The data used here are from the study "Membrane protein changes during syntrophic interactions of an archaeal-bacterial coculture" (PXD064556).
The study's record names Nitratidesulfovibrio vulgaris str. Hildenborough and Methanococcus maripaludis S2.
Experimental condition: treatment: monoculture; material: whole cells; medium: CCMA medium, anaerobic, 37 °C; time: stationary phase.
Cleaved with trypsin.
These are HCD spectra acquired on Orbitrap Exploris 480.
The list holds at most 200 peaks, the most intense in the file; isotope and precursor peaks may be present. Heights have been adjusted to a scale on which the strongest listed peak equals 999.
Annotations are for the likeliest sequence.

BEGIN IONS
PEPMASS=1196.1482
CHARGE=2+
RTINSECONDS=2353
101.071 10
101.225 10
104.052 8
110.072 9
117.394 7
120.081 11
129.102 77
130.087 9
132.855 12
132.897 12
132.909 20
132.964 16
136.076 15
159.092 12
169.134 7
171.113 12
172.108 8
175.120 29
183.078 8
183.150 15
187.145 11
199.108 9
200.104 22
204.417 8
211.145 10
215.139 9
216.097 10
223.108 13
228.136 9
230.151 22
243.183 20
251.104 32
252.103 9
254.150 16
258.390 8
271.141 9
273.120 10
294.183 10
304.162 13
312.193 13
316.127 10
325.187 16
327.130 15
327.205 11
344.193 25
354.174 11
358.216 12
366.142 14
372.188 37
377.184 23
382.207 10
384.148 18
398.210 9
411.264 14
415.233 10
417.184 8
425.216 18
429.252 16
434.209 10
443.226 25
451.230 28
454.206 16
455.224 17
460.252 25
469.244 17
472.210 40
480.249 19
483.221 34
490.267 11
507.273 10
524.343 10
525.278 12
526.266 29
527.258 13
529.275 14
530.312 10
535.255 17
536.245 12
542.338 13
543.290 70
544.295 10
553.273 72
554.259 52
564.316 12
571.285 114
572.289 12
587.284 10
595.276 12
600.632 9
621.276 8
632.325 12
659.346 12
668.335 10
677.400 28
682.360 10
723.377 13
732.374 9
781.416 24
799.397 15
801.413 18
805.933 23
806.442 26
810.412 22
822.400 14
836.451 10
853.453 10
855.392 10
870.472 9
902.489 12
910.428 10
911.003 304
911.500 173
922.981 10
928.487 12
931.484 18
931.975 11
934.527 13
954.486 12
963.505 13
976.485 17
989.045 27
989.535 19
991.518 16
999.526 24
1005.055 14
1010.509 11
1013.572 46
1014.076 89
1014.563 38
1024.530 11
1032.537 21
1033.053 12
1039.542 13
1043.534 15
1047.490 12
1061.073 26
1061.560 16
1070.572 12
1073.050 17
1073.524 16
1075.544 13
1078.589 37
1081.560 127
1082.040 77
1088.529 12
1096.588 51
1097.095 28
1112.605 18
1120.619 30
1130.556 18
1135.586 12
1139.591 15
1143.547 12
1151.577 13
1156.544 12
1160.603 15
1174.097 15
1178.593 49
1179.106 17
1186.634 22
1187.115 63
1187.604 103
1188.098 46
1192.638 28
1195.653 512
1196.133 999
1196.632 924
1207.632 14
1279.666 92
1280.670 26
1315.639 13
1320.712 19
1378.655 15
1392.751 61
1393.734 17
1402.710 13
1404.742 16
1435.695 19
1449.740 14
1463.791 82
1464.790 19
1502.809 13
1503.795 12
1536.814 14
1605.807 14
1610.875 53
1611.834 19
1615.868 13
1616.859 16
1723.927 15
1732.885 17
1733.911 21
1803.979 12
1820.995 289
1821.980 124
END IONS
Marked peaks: 1196.133 = precursor 2+, 1196.632 = precursor 2+ M+1, 911.003 = y16 2+, 1820.995 = y16, 911.500 = y16 2+ M+1, 571.285 = b7, 1279.666 = y11, 1463.791 = y13, 553.273 = b7-H2O, 543.290 = a7, 1392.751 = y12, 1610.875 = y14, 554.259 = b7-NH3, 1096.588 = y21 2+, 472.210 = b6, 1078.589 = y9, 175.120 = y1, 677.400 = y5, 1192.638 = y10, 1097.095 = y21 2+ M+1, 451.230 = y3, 989.045 = y18 2+, 806.442 = y6, 1061.073 = y20 2+, 1280.670 = y11 M+1, 999.526 = b11, 781.416 = b9, 805.933 = y14 2+, 200.104 = b2, 1464.790 = y13 M+1, 1112.605 = b12, 429.252 = int(PIFA), 454.206 = b6-H2O, 1061.560 = y9-NH3, 254.150 = int(GVP), 1723.927 = y15, 183.150 = int(PI-CO), 304.162 = y2, 542.338 = int(PIFAL), 934.527 = y7, 1803.979 = y16-NH3, 564.316 = y4, 572.289 = b7 M+1, 358.216 = int(PIF), 902.489 = y16-NH3 2+, 928.487 = b10, 120.081 = imm(F), 273.120 = int(AGSG), 101.071 = imm(Q), 211.145 = int(PI), 434.209 = y3-NH3, 544.295 = a7 M+1, 668.335 = b8, 216.097 = int(AGS), 271.141 = b3, 172.108 = a2, 183.078 = b2-NH3
First choice: AQAGSGVPIFALSNSGKELLFER (confident)
Explained intensity: 56% | Bonds covered: 19 of 22 | Source protein: Conserved hypothetical archaeal protein (MMP1644, Q6LWR3) | Position in protein: 237-259 | Neutral mass: 2390.282 Da
Apparently also in the isolation window: NDPLNSDVSEIENKLKDMTTK (2+), giving 327.130 = b3, 480.249 = y4, 595.276 = y5, 836.451 = y7, 1207.632 = y10